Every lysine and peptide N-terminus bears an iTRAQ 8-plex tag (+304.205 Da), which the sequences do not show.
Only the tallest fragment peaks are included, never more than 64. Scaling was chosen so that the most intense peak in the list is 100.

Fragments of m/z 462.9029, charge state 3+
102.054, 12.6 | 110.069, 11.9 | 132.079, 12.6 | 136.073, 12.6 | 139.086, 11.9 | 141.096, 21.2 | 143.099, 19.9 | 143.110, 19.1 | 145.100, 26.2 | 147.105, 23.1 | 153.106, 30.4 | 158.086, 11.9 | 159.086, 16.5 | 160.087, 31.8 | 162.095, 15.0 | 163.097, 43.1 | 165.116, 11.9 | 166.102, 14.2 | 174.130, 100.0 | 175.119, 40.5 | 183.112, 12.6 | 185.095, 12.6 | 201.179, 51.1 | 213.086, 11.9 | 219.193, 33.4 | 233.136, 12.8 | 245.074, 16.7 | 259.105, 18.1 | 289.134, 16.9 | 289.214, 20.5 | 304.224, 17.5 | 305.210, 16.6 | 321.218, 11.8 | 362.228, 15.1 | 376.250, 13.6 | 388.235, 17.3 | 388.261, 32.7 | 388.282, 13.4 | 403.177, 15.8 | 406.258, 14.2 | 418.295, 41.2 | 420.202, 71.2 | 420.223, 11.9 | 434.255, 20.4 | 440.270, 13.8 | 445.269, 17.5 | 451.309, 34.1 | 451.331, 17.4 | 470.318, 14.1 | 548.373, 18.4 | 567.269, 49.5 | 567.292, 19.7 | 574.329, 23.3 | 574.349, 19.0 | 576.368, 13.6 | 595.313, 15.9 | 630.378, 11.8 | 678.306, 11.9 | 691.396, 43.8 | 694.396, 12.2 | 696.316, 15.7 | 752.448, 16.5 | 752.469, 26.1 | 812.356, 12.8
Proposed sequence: TGLDEFGGMR [99%]
PTMs: only the fixed ones
Formula: C52[13C]7H95N16[15N]O19S
Calculated monoisotopic mass: 1385.6916 Da
Explained intensity: 25%
Backbone bonds with an ion: 6 of 9
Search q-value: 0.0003
Protein match: Acetylornithine deacetylase (TEU_10340, A0A097QW49)
Position in protein: 286-295
Organism: Thermococcus eurythermalis
Order taken from the database: G2-L3, G7-M9
Labelled peaks:
102.054, 12.6 "immonium E" | 110.069, 11.9 "?" | 132.079, 12.6 "?" | 136.073, 12.6 "?" | 139.086, 11.9 "?" | 141.096, 21.2 "?" | 143.099, 19.9 "?" | 143.110, 19.1 "?" | 145.100, 26.2 "?" | 147.105, 23.1 "?" | 153.106, 30.4 "?" | 158.086, 11.9 "?" | 159.086, 16.5 "?" | 160.087, 31.8 "?" | 162.095, 15.0 "?" | 163.097, 43.1 "?" | 165.116, 11.9 "?" | 166.102, 14.2 "?" | 174.130, 100.0 "?" | 175.119, 40.5 "y1" | 183.112, 12.6 "?" | 185.095, 12.6 "?" | 201.179, 51.1 "?" | 213.086, 11.9 "?" | 219.193, 33.4 "?" | 233.136, 12.8 "?" | 245.074, 16.7 "?" | 259.105, 18.1 "?" | 289.134, 16.9 "y2-NH3" | 289.214, 20.5 "?" | 304.224, 17.5 "?" | 305.210, 16.6 "cleaved tag" | 321.218, 11.8 "?" | 362.228, 15.1 "?" | 376.250, 13.6 "?" | 388.235, 17.3 "?" | 388.261, 32.7 "?" | 388.282, 13.4 "?" | 403.177, 15.8 "y4-NH3" | 406.258, 14.2 "b1" | 418.295, 41.2 "?" | 420.202, 71.2 "y4" | 420.223, 11.9 "?" | 434.255, 20.4 "?" | 440.270, 13.8 "?" | 445.269, 17.5 "b2-H2O" | 451.309, 34.1 "?" | 451.331, 17.4 "?" | 470.318, 14.1 "?" | 548.373, 18.4 "a3" | 567.269, 49.5 "y5" | 567.292, 19.7 "?" | 574.329, 23.3 "?" | 574.349, 19.0 "?" | 576.368, 13.6 "b3" | 595.313, 15.9 "?" | 630.378, 11.8 "?" | 678.306, 11.9 "y6-H2O" | 691.396, 43.8 "b4" | 694.396, 12.2 "?" | 696.316, 15.7 "y6" | 752.448, 16.5 "?" | 752.469, 26.1 "?" | 812.356, 12.8 "?"

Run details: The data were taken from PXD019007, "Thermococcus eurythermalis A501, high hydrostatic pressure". Taxon: Thermococcus eurythermalis. Experimental condition: strain: A501; material: cells; medium: Thermococcales rich medium; genome: CP008887-CP008888. Digestion was done with trypsin. The experiment used TripleTOF 5600 as its mass spectrometer.